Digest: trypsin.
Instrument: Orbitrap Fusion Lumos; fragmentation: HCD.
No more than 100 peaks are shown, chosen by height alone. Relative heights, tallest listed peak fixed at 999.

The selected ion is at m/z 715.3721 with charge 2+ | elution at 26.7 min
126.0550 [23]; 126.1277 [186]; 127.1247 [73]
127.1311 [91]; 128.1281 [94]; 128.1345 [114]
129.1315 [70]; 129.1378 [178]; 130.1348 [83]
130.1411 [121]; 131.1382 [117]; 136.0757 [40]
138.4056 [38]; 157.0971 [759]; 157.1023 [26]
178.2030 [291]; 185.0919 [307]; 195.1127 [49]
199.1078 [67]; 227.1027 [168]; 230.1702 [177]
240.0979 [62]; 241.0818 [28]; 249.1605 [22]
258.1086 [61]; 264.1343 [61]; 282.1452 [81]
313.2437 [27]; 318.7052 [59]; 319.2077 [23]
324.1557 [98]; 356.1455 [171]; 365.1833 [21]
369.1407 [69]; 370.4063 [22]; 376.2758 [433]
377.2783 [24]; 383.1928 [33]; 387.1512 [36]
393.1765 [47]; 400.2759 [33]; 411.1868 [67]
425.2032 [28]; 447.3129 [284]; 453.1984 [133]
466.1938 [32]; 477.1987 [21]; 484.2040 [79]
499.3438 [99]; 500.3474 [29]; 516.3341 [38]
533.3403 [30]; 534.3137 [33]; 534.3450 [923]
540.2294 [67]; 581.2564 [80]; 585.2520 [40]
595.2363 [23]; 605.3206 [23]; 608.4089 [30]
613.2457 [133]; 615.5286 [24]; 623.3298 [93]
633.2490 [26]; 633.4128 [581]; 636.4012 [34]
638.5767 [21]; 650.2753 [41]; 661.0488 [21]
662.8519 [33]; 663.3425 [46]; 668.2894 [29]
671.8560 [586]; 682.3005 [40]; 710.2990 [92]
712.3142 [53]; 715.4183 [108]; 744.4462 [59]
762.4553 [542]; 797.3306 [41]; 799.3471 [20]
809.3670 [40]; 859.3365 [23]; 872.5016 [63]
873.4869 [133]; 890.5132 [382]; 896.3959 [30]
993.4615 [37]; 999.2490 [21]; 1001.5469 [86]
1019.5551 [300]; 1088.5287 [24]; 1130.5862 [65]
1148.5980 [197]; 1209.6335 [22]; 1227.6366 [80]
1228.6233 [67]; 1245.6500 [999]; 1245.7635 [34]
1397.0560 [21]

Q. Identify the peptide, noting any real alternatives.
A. SPPEEQEVSAK(+229.16), probability 99%

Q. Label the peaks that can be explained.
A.
mz,ion
126.1277,reporter ion
127.1247,reporter ion
127.1311,reporter ion
128.1281,reporter ion
128.1345,reporter ion
129.1315,reporter ion
129.1378,reporter ion
130.1348,reporter ion
130.1411,reporter ion
131.1382,reporter ion
157.0971,a(2)
185.0919,b(2)
195.1127,PP internal
199.1078,PE-CO internal
227.1027,PE internal
230.1702,intact tag
240.0979,EQ-H2O internal
258.1086,EQ internal
264.1343,b(3)-H2O
282.1452,b(3)
324.1557,PPE internal
356.1455,PEE internal
369.1407,EEQ-H2O internal
376.2758,y(1)
377.2783,y(1) isotope
383.1928,a(4)
387.1512,EEQ internal
393.1765,b(4)-H2O
411.1868,b(4)
447.3129,y(2)
453.1984,PPEE internal
484.2040,PEEQ internal
516.3341,y(3)-H2O
534.3450,y(3)
540.2294,b(5)
581.2564,PPEEQ internal
613.2457,PEEQE internal
623.3298,y(9)²⁺
633.4128,y(4)
650.2753,b(6)-H2O
662.8519,y(10)-H2O²⁺
663.3425,y(10)-NH3²⁺
668.2894,b(6)
671.8560,y(10)²⁺
710.2990,PPEEQE internal
712.3142,PEEQEV internal
744.4462,y(5)-H2O
762.4553,y(5)
797.3306,b(7)
872.5016,y(6)-H2O
873.4869,y(6)-NH3
890.5132,y(6)
896.3959,b(8)
1001.5469,y(7)-H2O
1019.5551,y(7)
1130.5862,y(8)-H2O
1148.5980,y(8)
1227.6366,y(9)-H2O
1228.6233,y(9)-NH3
1245.6500,y(9)

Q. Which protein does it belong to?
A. Calcium-independent phospholipase A2-gamma (Pnpla8, Q8K1N1), residues 313 to 323.